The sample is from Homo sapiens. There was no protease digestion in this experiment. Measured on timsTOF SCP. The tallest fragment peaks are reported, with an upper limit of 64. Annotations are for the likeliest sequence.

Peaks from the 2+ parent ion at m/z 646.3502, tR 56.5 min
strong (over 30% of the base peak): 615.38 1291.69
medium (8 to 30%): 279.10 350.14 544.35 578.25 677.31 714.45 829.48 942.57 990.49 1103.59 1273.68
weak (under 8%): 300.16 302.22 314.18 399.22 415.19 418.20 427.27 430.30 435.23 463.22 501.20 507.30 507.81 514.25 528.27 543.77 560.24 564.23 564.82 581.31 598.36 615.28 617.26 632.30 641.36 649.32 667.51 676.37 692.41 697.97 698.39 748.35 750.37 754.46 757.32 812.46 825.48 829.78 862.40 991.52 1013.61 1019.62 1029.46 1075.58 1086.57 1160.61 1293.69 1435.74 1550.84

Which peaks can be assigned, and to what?
y3 +IGI: 302.22
y4 +K: 430.30
y5 +N: 544.35
y6 +A: 615.38
y7 +V: 714.45
y8 +D: 829.48
y9 +L: 942.57
y10 +A: 1013.61
y10++: 507.30
y11++ +D: 564.82
b2 +YD: 279.10
b3 +A: 350.14
b4 +L: 463.22
b5 +D: 578.25
b6 +V: 677.31
b7 +A: 748.35
b8 +N: 862.40
b9 +K: 990.49
b10 +I: 1103.59
b11 +G: 1160.61
y6-NH3: 598.36
y8-NH3: 812.46
b5-H2O: 560.24
b10-NH3: 1086.57
b10-NH3++: 543.77
a4: 435.23
a6: 649.32
a10: 1075.58
prec: 1291.69
DAL internal: 300.16
ANK internal: 314.18
ALDV internal: 399.22
DALD internal: 415.19
ANKI internal: 427.27

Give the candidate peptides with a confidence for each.
YDALDVANKIGI
Confidence in the match: 0.99
Alternatives: n/a

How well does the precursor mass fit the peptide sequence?
From the calculated m/z, 646.3483, an error of +3.0 ppm follows.